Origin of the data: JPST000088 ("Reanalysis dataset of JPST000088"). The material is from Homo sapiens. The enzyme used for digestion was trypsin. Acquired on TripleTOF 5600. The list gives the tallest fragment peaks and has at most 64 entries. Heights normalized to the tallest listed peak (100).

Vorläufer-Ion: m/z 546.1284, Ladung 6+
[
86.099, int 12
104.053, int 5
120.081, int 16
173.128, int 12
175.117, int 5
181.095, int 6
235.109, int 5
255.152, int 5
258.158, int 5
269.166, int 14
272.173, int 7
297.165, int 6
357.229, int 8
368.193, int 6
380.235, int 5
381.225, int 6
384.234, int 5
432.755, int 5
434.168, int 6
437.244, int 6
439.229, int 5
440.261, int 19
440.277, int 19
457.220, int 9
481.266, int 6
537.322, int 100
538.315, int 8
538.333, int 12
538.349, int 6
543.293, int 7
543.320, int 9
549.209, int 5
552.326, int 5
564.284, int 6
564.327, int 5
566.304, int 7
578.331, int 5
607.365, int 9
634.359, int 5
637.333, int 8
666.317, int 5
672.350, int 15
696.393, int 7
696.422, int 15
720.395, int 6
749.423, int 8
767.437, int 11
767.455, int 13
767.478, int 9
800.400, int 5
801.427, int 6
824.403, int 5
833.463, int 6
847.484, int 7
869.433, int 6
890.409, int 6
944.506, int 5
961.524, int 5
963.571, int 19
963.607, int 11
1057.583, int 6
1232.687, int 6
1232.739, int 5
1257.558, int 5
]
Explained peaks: 175.117 [y1+ +R], 272.173 [y2+ +P], 440.261 [y4+ +PA], 537.322 [y5+ +P], 269.166 [y5++], 666.317 [y12++], 538.333 [b6+], 696.393 [b8+ +SA], 767.437 [b9+ +A], 432.755 [b10++ +P], 963.571 [b11+ +V], 1232.687 [b14+ +PTA], 607.365 [b7-H2O+], 749.423 [b9-H2O+], 847.484 [b10-NH3+], 543.293 [precursor-NH3^6], 368.193 [internal-PAAGA], 434.168 [internal-DFGN], 86.099 [immonium L/I], 104.053 [immonium M], 120.081 [immonium F]
Plausible peptides:
  KPAAGLSAAPVPTAPAAGAPLMDFGNDFVPPAPR, probability 0.90
Error: +12.4 ppm | Explained intensity: 48% | Bond coverage: 11 of 33 | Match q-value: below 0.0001 | Measured neutral mass: 3270.727 Da